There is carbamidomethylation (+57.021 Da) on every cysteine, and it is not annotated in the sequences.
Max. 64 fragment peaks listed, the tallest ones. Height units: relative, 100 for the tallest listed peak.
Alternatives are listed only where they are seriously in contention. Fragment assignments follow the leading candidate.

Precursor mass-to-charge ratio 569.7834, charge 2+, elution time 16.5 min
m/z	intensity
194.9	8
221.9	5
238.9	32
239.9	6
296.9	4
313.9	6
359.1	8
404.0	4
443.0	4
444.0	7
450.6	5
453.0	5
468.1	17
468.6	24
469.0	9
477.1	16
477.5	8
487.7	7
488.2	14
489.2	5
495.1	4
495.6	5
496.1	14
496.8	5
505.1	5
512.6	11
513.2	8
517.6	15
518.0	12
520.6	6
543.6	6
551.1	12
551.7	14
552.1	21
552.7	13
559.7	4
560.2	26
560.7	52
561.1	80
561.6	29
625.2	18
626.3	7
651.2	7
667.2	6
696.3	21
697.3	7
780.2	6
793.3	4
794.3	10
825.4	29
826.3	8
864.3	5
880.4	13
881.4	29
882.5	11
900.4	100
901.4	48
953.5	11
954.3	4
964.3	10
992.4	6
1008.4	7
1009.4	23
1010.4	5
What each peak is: {"359.1": "y3 +AIR", "488.2": "y4 +E", "625.2": "y5 +H", "696.3": "y6 +A", "825.4": "y7 +E", "953.5": "y8 +Q", "477.1": "y8++", "512.6": "y9++ +A", "313.9": "b3 +NAQ", "443.0": "b4 +E", "651.2": "b6 +AH", "780.2": "b7 +E", "964.3": "b9 +AI", "296.9": "b3-NH3", "496.1": "b5-H2O", "561.1": "prec-H2O++", "489.2": "y4 13C", "626.3": "y5 13C", "697.3": "y6 13C", "826.3": "y7 13C", "954.3": "y8 13C"}
Top hit: NAQEAHEAIR
Match probability: 99%
Molecular formula: C46H75N17O17; Precursor mass error: -0.4 ppm; Matched intensity: 31%; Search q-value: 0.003; Order not shown by the fragments: A8-I9

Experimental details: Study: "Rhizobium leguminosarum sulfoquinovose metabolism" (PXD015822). Sample: Rhizobium cf. leguminosarum. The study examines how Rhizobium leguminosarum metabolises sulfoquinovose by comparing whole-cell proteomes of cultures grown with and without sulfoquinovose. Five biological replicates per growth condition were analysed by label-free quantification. Recorded for this sample: material: whole cell lysate; treatment: sulfoquinovose. Protein digestion was performed with trypsin. The measurements used LTQ Orbitrap Elite as the mass spectrometer and CID for fragmentation. Fragment m/z values are accurate only to about 0.5.